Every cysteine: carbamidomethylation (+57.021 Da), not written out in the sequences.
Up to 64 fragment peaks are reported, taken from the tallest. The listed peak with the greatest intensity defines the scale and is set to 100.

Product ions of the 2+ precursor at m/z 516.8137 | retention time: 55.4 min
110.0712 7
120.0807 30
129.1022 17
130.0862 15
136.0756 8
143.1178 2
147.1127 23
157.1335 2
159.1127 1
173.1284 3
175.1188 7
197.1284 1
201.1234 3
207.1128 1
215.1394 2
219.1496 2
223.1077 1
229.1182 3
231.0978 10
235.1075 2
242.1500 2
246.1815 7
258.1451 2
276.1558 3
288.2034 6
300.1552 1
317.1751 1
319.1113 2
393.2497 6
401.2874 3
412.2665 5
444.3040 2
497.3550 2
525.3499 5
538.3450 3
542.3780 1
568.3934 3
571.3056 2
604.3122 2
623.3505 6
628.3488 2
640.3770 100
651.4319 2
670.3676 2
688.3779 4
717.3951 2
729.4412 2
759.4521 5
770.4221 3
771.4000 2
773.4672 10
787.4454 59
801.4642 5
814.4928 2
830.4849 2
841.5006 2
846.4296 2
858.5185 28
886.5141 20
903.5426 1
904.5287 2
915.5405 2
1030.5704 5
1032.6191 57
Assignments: y1 (147.11) | y2 (246.18) | y3 (393.25) | b4 (412.27) | b5 (525.35) | b6 (640.38) | b7 (787.45) | b8 (886.51) | y1-H2O (129.10) | y1-NH3 (130.09) | b6-NH3 (623.35) | b7-NH3 (770.42) | a5 (497.36) | a7 (759.45) | a8 (858.52) | parent (1032.62) | int(ID-CO) (201.12) | int(ID) (229.12) | int(AID) (300.16) | Imm-F (120.08)
Shortlist:
  RALAIDFVK (99%)
Molecular formula: C48H81N13O12
Theoretical neutral mass: 1031.6128 Da
Error: +0.1 ppm
Matched intensity: 75%

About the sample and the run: Proteins were subjected to digestion with trypsin. Note that the instrument was Orbitrap Exploris 480.